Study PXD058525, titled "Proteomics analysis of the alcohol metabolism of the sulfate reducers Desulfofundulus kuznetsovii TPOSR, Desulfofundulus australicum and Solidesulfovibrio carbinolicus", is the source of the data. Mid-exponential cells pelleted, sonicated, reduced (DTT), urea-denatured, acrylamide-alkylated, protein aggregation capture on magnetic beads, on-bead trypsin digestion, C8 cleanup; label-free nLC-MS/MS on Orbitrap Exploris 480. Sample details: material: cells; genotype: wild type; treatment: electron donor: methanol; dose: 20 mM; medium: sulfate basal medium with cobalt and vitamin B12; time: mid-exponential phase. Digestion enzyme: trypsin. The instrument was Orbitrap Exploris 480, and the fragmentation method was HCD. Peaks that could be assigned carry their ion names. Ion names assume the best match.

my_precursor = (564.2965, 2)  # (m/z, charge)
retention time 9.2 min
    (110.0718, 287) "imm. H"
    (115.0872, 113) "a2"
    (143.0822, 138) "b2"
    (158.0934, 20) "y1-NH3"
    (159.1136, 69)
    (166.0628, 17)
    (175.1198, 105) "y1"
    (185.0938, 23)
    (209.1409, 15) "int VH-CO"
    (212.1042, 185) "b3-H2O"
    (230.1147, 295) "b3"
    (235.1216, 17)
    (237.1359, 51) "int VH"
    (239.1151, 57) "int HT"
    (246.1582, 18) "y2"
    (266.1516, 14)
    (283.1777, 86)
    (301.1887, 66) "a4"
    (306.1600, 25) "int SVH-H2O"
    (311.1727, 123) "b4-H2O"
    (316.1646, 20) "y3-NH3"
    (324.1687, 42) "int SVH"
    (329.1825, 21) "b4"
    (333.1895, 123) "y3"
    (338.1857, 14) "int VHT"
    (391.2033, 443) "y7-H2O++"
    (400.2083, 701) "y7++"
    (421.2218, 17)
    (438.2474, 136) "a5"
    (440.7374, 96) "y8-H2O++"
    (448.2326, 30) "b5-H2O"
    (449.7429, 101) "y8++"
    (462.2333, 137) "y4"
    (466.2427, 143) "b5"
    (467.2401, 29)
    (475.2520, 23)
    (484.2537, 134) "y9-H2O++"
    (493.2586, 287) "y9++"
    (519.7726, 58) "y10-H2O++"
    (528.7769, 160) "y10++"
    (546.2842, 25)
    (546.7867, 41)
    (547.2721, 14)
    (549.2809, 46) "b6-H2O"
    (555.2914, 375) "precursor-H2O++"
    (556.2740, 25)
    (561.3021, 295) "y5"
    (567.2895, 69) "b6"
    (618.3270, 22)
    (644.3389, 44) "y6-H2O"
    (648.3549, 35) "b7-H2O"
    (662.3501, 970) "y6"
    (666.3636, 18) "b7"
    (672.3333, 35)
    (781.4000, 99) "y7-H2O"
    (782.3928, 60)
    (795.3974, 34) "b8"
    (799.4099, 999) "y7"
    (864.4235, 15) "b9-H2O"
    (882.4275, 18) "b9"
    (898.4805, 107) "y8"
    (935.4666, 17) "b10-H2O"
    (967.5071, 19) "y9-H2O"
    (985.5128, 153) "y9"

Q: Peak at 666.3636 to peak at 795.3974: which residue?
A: gap=129.0338; residue=glutamate (E); residue mass=129.0426

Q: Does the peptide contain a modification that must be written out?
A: The answer is no.

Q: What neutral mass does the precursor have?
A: 1126.578 Da, found by subtracting 1.00728 from the m/z and multiplying the difference by 2.

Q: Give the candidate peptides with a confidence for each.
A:
* AASVHTVESAR [near certain]

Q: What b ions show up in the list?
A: b2, b3, b4, b5, b6, b7, b8 and b9.